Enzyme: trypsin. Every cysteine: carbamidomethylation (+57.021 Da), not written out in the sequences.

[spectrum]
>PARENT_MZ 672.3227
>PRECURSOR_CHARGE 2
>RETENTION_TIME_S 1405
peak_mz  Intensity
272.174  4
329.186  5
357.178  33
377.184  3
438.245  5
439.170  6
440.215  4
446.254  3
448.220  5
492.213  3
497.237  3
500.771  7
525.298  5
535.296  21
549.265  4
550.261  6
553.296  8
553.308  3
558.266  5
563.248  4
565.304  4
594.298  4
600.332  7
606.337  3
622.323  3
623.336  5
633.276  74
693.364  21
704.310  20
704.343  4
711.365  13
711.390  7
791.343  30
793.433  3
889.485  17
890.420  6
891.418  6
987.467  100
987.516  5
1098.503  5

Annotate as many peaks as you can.
272.174	y2+
329.186	a3+
357.178	b3+
438.245	y4-H3PO4+
439.170	y3+
440.215	int. DQPV
535.296	b5-H2O+
549.265	y10-H2O++
553.296	b5+
558.266	y10++
606.337	y6-H3PO4+
622.323	b6-H2O+
623.336	precursor-H3PO4++
633.276	y5+
693.364	b7-H2O+
704.310	y6+
711.365	b7+
791.343	y7+
889.485	y9-H3PO4+
890.420	y8+
891.418	y8+ 13C
987.467	y9+
1098.503	y10-NH3+

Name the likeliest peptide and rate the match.
LDQPVSAPPS(ph)PR
Confidence in the match: 0.99